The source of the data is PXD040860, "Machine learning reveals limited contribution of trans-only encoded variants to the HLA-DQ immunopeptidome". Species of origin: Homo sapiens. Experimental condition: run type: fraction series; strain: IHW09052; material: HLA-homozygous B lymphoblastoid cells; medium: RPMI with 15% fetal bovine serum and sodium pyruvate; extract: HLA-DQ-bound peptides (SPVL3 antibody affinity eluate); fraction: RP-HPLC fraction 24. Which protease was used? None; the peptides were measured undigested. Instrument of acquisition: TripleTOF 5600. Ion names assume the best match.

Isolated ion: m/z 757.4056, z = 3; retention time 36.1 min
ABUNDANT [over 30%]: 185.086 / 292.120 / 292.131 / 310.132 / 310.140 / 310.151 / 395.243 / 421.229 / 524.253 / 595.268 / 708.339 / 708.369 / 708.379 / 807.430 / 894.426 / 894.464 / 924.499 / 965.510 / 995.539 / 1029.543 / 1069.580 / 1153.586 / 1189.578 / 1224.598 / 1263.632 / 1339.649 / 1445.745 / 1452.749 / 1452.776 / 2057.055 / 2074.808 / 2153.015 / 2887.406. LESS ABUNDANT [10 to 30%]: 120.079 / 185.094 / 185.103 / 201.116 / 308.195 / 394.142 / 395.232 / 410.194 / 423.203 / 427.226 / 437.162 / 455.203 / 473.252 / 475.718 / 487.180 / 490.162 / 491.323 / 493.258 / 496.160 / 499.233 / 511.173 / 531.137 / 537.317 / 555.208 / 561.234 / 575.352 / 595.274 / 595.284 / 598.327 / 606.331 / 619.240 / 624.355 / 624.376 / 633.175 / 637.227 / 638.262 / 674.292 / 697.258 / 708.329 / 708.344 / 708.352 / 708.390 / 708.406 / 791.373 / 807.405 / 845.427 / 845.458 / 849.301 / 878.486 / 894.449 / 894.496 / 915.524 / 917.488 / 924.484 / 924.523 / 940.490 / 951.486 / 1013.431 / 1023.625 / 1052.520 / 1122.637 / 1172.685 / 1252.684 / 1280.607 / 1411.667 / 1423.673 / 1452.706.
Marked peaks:
524.253,y4
595.284,y5 +A
708.369,y6 +L
807.430,y7 +V
894.464,y8 +S
965.510,y9 +A
1052.520,y10 +S
1153.586,y11 +T
1224.598,y12 +A
1339.649,y13 +D
1452.749,y14 +I
924.499,y18++
310.140,b3 +DPP
917.488,b19++
995.539,b20++ +R
1069.580,y21-NH3++
292.131,b3-H2O
1029.543,b10-NH3
1445.745,b15-H2O
185.094,a2
308.195,int PPI
575.352,int PPIPVA
624.376,int PVAKID
120.079,imm(F)
Possible peptides:
1) DPPIPVAKIDATSASVLASRFD | firm, 99%
Elemental formula: C101H164N26O33
Calculated monoisotopic mass: 2269.1954 Da
Matched intensity: 31%
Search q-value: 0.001
From protein: Protein disulfide-isomerase A4 (PDIA4, P13667)
Protein's organism: Homo sapiens
Precursor neutral mass: 2269.195 Da
Residues whose order the peaks leave open: D1-P3, P5-K8, F21-D22